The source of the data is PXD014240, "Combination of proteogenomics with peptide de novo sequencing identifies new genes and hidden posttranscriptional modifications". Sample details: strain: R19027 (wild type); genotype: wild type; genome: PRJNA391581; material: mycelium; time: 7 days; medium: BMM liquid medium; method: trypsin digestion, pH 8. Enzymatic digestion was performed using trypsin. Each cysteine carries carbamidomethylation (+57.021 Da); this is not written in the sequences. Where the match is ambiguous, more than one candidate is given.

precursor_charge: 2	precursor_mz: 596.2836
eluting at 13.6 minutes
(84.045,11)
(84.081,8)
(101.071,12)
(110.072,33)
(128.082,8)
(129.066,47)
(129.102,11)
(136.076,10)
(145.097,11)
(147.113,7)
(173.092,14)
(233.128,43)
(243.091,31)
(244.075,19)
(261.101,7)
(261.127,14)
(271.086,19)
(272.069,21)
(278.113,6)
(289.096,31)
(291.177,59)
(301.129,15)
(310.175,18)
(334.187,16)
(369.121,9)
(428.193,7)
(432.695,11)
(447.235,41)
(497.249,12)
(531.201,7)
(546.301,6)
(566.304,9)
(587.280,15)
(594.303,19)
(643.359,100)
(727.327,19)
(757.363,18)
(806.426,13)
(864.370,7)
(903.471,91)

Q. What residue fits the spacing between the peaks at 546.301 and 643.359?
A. The step is 97.058; proline (P) has residue mass 97.053 and matches it.

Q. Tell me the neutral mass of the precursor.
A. (m/z − 1.00728) × 2 = 1190.553 Da.

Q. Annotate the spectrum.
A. y1 (147.11); y2 (310.18); y3 (447.24); y4 (546.30); y5 (643.36); y6 (806.43); y7 (903.47); b2 (289.10); y1-H2O (129.10); b2-H2O (271.09); b2-NH3 (272.07); b3-NH3 (369.12); b4-H2O (531.20); b6-H2O (727.33); b7-H2O (864.37); b7-H2O^2 (432.70); a1 (101.07); a2 (261.10); precursor-H2O^2 (587.28); internal-HY (301.13); internal-PVH (334.19); internal-YPVH (497.25); internal-PYPVH (594.30); internal-PYPVHY (757.36); immonium Q-NH3 (84.05); immonium K-NH3 (84.08); immonium H (110.07); immonium Y (136.08)

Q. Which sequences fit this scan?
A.
  QCPYPVHYK	0.99

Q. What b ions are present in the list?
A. b2.